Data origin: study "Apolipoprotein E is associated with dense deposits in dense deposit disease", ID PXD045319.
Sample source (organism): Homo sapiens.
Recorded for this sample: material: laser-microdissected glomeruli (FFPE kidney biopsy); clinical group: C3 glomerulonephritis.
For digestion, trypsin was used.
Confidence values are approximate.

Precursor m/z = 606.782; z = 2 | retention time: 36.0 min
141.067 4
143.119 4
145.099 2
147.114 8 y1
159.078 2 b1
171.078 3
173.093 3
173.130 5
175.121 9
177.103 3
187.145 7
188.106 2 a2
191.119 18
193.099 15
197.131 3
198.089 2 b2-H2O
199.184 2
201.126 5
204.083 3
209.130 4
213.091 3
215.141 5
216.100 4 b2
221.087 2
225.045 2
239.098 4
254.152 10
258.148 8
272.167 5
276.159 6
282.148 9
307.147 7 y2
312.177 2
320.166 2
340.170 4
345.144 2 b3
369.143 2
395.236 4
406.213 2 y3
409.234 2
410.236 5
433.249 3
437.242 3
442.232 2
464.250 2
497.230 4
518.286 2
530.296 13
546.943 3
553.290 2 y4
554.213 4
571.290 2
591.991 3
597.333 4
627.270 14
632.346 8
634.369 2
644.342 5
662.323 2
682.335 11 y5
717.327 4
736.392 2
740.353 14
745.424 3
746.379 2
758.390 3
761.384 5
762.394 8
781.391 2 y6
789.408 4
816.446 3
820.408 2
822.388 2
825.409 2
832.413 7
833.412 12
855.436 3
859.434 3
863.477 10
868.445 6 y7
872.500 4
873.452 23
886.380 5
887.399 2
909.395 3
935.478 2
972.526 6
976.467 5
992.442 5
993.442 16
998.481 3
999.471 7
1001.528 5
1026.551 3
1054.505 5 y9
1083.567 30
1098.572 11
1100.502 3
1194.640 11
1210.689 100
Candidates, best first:
1. [+57.0215]-TGESVEFVC[+57.0215]K: possible
Observed mass: 1211.549 Da